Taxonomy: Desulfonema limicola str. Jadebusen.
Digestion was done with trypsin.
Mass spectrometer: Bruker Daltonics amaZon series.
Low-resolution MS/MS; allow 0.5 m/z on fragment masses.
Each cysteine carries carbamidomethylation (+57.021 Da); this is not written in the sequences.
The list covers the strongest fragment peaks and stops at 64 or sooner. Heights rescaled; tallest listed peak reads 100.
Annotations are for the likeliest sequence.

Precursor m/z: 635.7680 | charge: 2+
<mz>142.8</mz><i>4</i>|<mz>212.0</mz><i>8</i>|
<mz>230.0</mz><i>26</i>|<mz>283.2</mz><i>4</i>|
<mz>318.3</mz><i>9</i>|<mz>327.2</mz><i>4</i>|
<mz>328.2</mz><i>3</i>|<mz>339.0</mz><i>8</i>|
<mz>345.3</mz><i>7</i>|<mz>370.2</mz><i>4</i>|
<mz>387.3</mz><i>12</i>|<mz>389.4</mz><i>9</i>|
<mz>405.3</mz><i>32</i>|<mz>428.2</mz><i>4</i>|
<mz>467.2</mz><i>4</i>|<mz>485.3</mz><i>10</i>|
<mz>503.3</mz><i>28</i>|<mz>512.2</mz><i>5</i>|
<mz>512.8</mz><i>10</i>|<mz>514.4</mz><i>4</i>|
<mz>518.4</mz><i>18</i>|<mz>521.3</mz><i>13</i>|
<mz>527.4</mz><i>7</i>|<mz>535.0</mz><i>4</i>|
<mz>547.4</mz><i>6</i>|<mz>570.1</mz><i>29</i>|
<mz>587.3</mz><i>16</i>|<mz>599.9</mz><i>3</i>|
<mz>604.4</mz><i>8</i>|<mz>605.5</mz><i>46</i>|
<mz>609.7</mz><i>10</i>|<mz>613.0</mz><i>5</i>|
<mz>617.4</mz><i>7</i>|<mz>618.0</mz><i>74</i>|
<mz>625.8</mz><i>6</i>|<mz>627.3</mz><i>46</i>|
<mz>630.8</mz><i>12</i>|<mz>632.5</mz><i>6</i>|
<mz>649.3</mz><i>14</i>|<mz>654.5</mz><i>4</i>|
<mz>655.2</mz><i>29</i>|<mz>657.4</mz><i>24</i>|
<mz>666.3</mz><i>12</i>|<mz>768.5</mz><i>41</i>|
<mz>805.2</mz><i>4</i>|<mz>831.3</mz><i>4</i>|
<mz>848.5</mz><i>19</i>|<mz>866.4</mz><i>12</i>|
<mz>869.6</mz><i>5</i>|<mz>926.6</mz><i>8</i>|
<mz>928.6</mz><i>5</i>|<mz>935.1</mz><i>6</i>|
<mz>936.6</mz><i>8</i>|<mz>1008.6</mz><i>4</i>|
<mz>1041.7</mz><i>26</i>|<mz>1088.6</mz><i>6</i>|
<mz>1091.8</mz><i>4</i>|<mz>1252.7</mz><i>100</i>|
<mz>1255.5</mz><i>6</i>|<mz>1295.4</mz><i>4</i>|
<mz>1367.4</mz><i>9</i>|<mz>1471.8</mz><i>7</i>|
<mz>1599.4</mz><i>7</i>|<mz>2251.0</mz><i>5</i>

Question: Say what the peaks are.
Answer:
ion	m/z
y(3) +GNK	318.3
y(4) +S	405.3
y(5) +I	518.4
y(6) +S	605.5
y(7) +Y	768.5
y(8) +T	869.6
y(9) +G	926.6
y(10) +D	1041.7
y(10)++	521.3
b(2) +ND	230.0
b(3) +D	345.3
b(5) +GT	503.3
b(6) +Y	666.3
b(8) +SI	866.4
y(4)-H2O	387.3
y(6)-H2O	587.3
y(10)-H2O++	512.2
y(11)-H2O++	570.1
b(3)-H2O	327.2
b(5)-H2O	485.3
b(6)-NH3	649.3
b(8)-H2O	848.5
b(9)-NH3	936.6
p-H2O++	627.3

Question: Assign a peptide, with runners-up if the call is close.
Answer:
  NDDGTYSISGNK (0.99)